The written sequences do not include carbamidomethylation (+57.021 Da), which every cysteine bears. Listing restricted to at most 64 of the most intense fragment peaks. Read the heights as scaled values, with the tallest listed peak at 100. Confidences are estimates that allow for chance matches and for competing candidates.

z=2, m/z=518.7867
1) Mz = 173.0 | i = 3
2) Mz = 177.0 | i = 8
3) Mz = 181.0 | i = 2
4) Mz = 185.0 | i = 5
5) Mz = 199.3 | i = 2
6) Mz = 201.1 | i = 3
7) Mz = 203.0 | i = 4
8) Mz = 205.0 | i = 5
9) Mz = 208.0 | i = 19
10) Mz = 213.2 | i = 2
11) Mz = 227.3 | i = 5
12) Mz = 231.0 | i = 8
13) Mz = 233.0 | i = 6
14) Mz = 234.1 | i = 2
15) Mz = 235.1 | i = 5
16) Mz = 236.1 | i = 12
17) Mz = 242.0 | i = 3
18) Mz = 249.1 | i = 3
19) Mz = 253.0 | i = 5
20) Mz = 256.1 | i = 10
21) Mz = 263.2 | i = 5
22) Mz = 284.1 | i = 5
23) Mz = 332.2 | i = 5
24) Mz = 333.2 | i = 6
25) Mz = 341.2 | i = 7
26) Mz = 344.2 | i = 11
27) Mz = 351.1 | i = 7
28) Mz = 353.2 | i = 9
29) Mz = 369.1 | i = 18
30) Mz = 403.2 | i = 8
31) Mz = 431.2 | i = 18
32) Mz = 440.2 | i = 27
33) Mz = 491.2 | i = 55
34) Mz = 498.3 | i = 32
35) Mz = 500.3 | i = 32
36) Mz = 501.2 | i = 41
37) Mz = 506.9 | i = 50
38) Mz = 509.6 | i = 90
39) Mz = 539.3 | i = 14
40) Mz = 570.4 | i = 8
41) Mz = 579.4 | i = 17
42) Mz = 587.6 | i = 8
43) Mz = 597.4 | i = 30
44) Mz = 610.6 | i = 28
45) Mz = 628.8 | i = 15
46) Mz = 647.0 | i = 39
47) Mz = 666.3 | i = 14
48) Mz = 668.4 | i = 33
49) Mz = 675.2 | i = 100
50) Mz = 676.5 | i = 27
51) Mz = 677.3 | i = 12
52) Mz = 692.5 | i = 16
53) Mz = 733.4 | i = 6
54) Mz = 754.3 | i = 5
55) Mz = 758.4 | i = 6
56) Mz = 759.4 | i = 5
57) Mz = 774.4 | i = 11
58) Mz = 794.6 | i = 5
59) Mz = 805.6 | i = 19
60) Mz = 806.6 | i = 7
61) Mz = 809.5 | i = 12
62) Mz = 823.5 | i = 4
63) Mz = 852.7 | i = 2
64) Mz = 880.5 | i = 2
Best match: no peptide assigned

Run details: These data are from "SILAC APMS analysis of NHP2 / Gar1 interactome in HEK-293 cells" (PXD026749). Material from Homo sapiens was analysed. Sample conditions: strain: HEK293 Flp-In T-REx; material: GFP-Trap immunoprecipitate from whole-cell extract; treatment: doxycycline induction of GFP-tagged bait; time: 3 h induction; extract: SDS-PAGE gel slices, in-gel trypsin digest; mixed silac conditions: parental control cells (light), GFP-NHP2 (medium), GFP-GAR1 (heavy). Peptides were produced with trypsin as the protease. The measurements were made on LTQ Orbitrap Elite. Fragment tolerance: 0.5 m/z.